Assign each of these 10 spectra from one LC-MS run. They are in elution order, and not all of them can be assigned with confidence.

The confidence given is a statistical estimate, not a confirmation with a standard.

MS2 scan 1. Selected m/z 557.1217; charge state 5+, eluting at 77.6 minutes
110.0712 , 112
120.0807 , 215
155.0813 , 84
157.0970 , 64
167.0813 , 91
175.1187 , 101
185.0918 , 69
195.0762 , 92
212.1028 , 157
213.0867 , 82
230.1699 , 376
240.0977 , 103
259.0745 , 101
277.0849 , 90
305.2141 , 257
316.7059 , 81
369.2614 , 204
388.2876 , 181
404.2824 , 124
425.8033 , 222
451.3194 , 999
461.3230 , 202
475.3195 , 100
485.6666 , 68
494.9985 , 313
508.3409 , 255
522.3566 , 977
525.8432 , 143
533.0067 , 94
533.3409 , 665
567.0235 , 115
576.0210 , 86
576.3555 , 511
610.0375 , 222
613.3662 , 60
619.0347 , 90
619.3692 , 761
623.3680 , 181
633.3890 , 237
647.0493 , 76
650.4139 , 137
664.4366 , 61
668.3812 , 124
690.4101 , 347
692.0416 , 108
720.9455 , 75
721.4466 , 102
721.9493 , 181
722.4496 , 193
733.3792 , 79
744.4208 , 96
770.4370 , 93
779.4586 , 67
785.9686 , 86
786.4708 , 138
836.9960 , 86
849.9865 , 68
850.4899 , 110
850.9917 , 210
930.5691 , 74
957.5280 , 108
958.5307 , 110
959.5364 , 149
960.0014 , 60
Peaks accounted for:
451.3194,y1
522.3566,y2
650.4139,y3
779.4586,y4
369.2614,b1²⁺
425.8033,b2²⁺
461.3230,b3²⁺
525.8432,b4²⁺
494.9985,b5³⁺
533.3409,b6³⁺
576.3555,b7³⁺
619.3692,b8³⁺
668.3812,b9³⁺
633.3890,y3-NH3
259.0745,internal-EM(ox)-H2O
277.0849,internal-EM(ox)
305.2141,intact tag
Rank 1: (tmtpro)-K(tmtpro)LAEK(tmtpro)DEEM(ox)EQAK(tmtpro) 0.99

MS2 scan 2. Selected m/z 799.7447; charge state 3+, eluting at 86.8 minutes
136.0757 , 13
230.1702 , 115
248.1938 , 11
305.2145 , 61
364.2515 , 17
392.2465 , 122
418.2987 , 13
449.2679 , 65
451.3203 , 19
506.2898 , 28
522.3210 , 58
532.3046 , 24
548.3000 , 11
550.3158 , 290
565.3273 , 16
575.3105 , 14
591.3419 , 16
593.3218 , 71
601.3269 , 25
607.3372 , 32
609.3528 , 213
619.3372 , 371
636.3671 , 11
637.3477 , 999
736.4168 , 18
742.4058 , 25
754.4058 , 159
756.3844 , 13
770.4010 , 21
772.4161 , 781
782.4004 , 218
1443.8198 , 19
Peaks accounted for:
451.3203,y1
548.3000,b3
575.3105,y6-H2O²⁺
136.0757,immonium Y
305.2145,intact tag
Rank 1: (tmtpro)-GADIM(ox)YTGTVDC(cam)WRK(tmtpro) 0.60

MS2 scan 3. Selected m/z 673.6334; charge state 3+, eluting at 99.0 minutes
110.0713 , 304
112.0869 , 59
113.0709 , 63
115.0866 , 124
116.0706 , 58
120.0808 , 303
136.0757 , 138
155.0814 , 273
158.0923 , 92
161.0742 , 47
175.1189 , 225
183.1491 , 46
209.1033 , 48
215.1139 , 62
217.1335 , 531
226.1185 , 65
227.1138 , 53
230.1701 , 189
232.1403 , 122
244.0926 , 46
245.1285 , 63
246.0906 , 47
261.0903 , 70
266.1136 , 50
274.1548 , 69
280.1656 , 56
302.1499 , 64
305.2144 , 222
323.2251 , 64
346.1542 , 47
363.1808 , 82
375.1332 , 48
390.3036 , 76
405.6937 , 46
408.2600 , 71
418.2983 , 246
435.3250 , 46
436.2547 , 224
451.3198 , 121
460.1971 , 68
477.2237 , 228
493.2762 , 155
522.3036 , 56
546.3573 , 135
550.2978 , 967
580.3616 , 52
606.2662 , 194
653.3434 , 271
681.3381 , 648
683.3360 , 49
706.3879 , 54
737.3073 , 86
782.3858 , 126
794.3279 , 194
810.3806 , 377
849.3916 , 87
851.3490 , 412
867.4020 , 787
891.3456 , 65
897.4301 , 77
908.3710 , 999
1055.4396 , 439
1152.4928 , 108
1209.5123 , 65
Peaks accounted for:
175.1189,y1
232.1403,y2
363.1808,y3
477.2237,y4
606.2662,y5
737.3073,y6
794.3279,y7
851.3490,y8
908.3710,y9
1055.4396,y10
1152.4928,y11
1209.5123,y12
436.2547,b1
493.2762,b2
550.2978,b3
681.3381,b4
810.3806,b5
867.4020,b6
158.0923,y1-NH3
215.1139,y2-NH3
346.1542,y3-NH3
460.1971,y4-NH3
891.3456,y9-NH3
849.3916,b6-H2O
408.2600,a1
522.3036,a3
653.3434,a4
782.3858,a5
155.0814,internal-GP
217.1335,internal-PF-CO
244.0926,internal-EN
245.1285,internal-PF
246.0906,internal-NM
261.0903,internal-ME
302.1499,internal-GPF
375.1332,internal-MEN
112.0869,immonium R-NH3
120.0808,immonium F
305.2144,intact tag
Rank 1: (tmtpro)-MGGMEGPFGGGMENMGR 0.99

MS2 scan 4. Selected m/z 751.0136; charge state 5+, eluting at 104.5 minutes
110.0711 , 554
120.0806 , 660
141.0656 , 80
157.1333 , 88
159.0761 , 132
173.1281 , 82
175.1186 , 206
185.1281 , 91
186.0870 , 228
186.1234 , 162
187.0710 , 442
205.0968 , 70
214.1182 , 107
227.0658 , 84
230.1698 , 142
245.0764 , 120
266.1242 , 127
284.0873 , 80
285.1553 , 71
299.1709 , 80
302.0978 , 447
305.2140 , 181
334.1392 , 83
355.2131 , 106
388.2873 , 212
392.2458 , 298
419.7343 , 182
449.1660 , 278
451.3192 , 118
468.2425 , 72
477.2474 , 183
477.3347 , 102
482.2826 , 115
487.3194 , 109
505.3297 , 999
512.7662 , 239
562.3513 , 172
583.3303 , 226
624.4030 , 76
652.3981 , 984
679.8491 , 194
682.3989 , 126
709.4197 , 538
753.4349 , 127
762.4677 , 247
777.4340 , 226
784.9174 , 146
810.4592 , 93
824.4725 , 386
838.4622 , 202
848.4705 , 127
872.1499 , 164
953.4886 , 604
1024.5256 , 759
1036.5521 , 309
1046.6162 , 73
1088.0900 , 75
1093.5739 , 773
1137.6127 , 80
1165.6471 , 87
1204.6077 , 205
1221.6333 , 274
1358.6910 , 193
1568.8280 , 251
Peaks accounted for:
175.1186,y1
482.2826,y4
583.3303,y5
682.3989,y6
753.4349,y7
824.4725,y8
1036.5521,y10
1093.5739,y11
1221.6333,y12
1358.6910,y13
679.8491,y13²⁺
1568.8280,y15
784.9174,y15²⁺
1165.6471,y19²⁺
777.4340,y19³⁺
810.4592,y20³⁺
848.4705,y21³⁺
872.1499,y22³⁺
392.2458,b1
505.3297,b2
652.3981,b3
709.4197,b4
838.4622,b5
953.4886,b6
1024.5256,b7
1137.6127,b8
1204.6077,y12-NH3
487.3194,b2-H2O
477.3347,a2
624.4030,a3
141.0656,internal-TG-H2O
157.1333,internal-AL-CO
159.0761,internal-TG
185.1281,internal-AL
186.0870,internal-AN
186.1234,internal-NV-CO
187.0710,internal-GE
205.0968,internal-FG
214.1182,internal-NV
227.0658,internal-ED-H2O
245.0764,internal-ED
266.1242,internal-HQ
284.0873,internal-GED-H2O
285.1553,internal-ANV
299.1709,internal-LAN
302.0978,internal-GED
334.1392,internal-FGE
449.1660,internal-FGED
562.3513,internal-EK(tmtpro)
762.4677,internal-SIEK(tmtpro)
110.0711,immonium H
120.0806,immonium F
305.2140,intact tag
Rank 1: (tmtpro)-SIFGEDALANVSIEK(tmtpro)PIHQGPDAAVTGHIR 0.99

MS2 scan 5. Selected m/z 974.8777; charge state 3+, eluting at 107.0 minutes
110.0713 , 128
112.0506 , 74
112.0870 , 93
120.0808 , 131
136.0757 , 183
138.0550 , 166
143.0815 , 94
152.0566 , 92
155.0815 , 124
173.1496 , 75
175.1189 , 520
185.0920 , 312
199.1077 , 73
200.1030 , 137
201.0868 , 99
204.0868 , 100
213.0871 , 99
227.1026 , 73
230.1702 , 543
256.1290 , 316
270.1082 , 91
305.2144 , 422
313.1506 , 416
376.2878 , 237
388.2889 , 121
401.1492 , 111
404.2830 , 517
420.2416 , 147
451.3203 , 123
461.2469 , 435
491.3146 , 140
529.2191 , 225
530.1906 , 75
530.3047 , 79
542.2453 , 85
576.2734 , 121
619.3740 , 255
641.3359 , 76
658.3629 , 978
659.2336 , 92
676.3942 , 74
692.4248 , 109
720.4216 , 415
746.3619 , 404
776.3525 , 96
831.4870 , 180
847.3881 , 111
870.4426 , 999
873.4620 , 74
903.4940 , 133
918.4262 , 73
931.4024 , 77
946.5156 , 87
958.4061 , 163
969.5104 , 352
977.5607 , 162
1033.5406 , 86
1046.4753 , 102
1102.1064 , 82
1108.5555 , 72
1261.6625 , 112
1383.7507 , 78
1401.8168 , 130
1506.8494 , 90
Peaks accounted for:
175.1189,y1
530.3047,y6
658.3629,y7
870.4426,y9
969.5104,y10
1401.8168,y11
831.4870,y13²⁺
1102.1064,y18²⁺
404.2830,b1
491.3146,b2
619.3740,b3
720.4216,b4
946.5156,b6
1033.5406,b7
1261.6625,b9
977.5607,b12²⁺
641.3359,y7-NH3
376.2878,a1
692.4248,a4
143.0815,internal-AA
185.0920,internal-PD-CO
199.1077,internal-TP
200.1030,internal-GAA
213.0871,internal-PD
227.1026,internal-PE
542.2453,internal-PESLD
112.0870,immonium R-NH3
120.0808,immonium F
305.2144,intact tag
Rank 1: (tmtpro)-VSQTPESLDFLK(tmtpro)VPDQGAAGVR 0.99

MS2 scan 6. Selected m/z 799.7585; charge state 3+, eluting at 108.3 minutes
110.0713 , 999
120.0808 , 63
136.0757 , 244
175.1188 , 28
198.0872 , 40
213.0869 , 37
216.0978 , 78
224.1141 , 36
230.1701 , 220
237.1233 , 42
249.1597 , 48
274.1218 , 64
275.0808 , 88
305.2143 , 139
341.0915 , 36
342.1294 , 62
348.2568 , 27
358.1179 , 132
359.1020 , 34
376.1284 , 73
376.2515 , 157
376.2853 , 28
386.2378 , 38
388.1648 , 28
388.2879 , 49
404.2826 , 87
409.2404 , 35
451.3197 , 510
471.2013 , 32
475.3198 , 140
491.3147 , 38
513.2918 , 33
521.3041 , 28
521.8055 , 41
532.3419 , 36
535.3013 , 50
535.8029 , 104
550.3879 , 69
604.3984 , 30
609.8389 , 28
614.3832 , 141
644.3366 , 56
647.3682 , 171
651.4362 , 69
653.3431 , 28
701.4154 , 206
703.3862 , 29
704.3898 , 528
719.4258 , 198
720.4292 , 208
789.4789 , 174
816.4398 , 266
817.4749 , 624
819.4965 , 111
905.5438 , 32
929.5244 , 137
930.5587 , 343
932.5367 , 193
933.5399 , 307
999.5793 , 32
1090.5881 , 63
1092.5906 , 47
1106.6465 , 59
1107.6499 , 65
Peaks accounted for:
451.3197,y1
614.3832,y2
701.4154,y3
816.4398,y4
929.5244,y5
1092.5906,y6
376.2515,b1
475.3198,b2
532.3419,b3
647.3682,b4
704.3898,b5
817.4749,b6
930.5587,b7
1090.5881,b8
348.2568,a1
789.4789,a6
198.0872,internal-NT-H2O
216.0978,internal-NT
274.1218,internal-LC(cam)
275.0808,internal-C(cam)N
358.1179,internal-C(cam)NT-H2O
376.1284,internal-C(cam)NT
388.1648,internal-LC(cam)N
136.0757,immonium Y
305.2143,intact tag
Rank 1: (tmtpro)-AVGDGILC(cam)NTYIDSYK(tmtpro) 0.99

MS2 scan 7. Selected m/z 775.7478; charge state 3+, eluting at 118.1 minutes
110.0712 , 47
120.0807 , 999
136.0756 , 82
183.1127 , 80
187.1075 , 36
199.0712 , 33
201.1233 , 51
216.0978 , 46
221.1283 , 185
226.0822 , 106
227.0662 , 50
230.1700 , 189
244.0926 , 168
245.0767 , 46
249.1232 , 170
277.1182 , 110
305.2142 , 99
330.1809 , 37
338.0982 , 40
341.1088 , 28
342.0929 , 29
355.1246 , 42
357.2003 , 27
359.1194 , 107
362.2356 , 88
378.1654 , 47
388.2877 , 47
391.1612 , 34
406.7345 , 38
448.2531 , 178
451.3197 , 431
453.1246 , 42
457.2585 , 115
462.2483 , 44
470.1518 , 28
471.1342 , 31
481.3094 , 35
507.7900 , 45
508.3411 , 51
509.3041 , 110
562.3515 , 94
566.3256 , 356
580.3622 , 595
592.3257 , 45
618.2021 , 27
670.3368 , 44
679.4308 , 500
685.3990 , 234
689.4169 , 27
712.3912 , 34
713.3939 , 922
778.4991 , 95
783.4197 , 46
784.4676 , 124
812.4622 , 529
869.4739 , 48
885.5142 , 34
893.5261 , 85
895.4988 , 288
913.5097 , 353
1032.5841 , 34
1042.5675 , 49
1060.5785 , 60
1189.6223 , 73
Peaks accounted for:
451.3197,y1
580.3622,y2
679.4308,y3
778.4991,y4
893.5261,y5
362.2356,b1
509.3041,b2
566.3256,b3
713.3939,b4
812.4622,b5
913.5097,b6
1060.5785,b7
1189.6223,b8
562.3515,y2-H2O
895.4988,b6-H2O
1042.5675,b7-H2O
481.3094,a2
685.3990,a4
784.4676,a5
885.5142,a6
1032.5841,a7
183.1127,internal-VT-H2O
201.1233,internal-VT
216.0978,internal-EN-CO
221.1283,internal-TF-CO
226.0822,internal-EN-H2O
227.0662,internal-ED-H2O
244.0926,internal-EN
245.0767,internal-ED
249.1232,internal-TF
277.1182,internal-FE
341.1088,internal-NED-H2O
359.1194,internal-NED
378.1654,internal-TFE
391.1612,internal-FEN
120.0807,immonium F
305.2142,intact tag
Rank 1: (tmtpro)-GFGFVTFENEDVVEK(tmtpro) 0.99

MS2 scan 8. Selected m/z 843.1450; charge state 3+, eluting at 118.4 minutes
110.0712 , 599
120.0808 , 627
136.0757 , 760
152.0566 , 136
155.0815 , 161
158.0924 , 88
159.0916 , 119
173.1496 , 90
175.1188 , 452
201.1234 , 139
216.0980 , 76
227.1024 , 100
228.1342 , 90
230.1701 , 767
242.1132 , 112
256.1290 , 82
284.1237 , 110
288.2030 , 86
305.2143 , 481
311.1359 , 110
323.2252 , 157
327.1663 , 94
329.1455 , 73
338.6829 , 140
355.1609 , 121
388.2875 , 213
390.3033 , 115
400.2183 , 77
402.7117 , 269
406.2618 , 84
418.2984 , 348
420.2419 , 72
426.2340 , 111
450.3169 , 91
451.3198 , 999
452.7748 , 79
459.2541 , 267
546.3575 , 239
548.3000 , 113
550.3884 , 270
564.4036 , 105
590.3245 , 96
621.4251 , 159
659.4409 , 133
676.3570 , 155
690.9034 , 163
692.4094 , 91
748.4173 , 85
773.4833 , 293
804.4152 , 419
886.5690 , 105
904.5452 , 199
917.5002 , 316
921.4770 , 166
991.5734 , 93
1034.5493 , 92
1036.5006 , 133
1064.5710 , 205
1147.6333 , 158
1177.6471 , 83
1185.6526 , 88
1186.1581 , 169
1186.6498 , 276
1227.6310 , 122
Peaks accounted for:
175.1188,y1
590.3245,y5
1034.5493,y9
1147.6333,y10
418.2984,b1
690.9034,b7²⁺
158.0924,y1-NH3
390.3033,a1
305.2143,intact tag
Rank 1: (tmtpro)-LSK(tmtpro)AEQDITTLEQSISR 0.90

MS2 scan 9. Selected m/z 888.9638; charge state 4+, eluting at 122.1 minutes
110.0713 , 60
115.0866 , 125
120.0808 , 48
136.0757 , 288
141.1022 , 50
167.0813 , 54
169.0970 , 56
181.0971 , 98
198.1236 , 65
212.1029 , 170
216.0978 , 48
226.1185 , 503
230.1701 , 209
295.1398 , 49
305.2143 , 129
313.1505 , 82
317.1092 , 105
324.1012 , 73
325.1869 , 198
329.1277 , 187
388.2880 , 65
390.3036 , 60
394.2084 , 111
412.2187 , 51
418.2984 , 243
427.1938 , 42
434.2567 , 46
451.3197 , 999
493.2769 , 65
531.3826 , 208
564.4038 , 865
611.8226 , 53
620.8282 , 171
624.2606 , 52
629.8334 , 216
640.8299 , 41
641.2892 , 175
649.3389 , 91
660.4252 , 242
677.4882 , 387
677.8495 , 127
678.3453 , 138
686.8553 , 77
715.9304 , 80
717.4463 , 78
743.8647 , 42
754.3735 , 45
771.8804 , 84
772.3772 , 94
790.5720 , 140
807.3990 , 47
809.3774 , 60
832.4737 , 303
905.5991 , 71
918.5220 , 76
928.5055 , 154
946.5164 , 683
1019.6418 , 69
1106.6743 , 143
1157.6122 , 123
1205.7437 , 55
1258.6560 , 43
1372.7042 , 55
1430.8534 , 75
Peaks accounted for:
451.3197,y1
564.4038,y2
677.4882,y3
790.5720,y4
905.5991,y5
1019.6418,y6
1106.6743,y7
1205.7437,y8
1430.8534,y10
715.9304,y10²⁺
418.2984,b1
531.3826,b2
660.4252,b3
717.4463,b4
832.4737,b5
946.5164,b7
1157.6122,b9
1258.6560,b10
1372.7042,b12
928.5055,b7-H2O
390.3036,a1
918.5220,a7
141.1022,internal-PA-CO
169.0970,internal-PA
198.1236,internal-PQ-CO
212.1029,internal-PN
216.0978,internal-NT
226.1185,internal-PQ
295.1398,internal-PNT-H2O
313.1505,internal-PNT
317.1092,internal-SND
324.1012,internal-YC(cam)
325.1869,internal-PQV
329.1277,internal-C(cam)PA
394.2084,internal-PAPQ
412.2187,internal-PQVS
427.1938,internal-PNTGG
493.2769,internal-PAPQV
641.2892,internal-PQVSND
136.0757,immonium Y
305.2143,intact tag
Rank 1: (tmtpro)-LLEGDGGPNTGGMGAYC(cam)PAPQVSNDLLLK(tmtpro) 0.99

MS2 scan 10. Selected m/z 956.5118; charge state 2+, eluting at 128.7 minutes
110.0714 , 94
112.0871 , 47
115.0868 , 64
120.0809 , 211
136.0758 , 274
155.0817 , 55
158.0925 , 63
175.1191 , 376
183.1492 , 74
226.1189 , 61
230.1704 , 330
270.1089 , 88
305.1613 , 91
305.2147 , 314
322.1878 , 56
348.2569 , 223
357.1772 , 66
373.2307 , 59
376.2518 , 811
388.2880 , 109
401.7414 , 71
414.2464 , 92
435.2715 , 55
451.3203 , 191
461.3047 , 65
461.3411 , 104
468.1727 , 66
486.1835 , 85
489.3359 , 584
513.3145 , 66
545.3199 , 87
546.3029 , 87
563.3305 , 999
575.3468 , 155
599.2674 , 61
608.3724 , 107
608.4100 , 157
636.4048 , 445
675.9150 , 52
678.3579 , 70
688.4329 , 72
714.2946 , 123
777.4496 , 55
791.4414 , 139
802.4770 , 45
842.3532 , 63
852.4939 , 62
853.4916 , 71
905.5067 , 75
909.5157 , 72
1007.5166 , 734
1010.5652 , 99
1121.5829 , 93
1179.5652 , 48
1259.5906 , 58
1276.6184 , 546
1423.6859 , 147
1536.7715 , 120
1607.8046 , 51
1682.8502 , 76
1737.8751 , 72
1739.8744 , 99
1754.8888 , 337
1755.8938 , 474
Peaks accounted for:
175.1191,y1
322.1878,y2
435.2715,y3
563.3305,y4
678.3579,y5
791.4414,y6
1007.5166,y8
1179.5652,y10
1276.6184,y11
1423.6859,y12
1536.7715,y13
376.2518,b1
489.3359,b2
636.4048,b3
905.5067,b6
1121.5829,b8
158.0925,y1-NH3
305.1613,y2-NH3
545.3199,y4-H2O
546.3029,y4-NH3
1259.5906,y11-NH3
348.2569,a1
461.3411,a2
608.4100,a3
155.0817,internal-PG
270.1089,internal-PGD
357.1772,internal-IDQ
486.1835,internal-PGDSE
599.2674,internal-PGDSEI
112.0871,immonium R-NH3
120.0809,immonium F
305.2147,intact tag
Rank 1: (tmtpro)-ALFPGDSEIDQLFR 0.99

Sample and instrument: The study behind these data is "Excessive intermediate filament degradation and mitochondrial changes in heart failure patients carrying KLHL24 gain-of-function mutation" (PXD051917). The sample was prepared from Homo sapiens. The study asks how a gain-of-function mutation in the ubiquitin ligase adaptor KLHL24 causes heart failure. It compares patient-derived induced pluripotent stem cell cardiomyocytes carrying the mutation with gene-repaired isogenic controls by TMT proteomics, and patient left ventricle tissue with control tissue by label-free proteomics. Proteolysis: trypsin. Which instrument and fragmentation? Orbitrap Exploris 480 and HCD.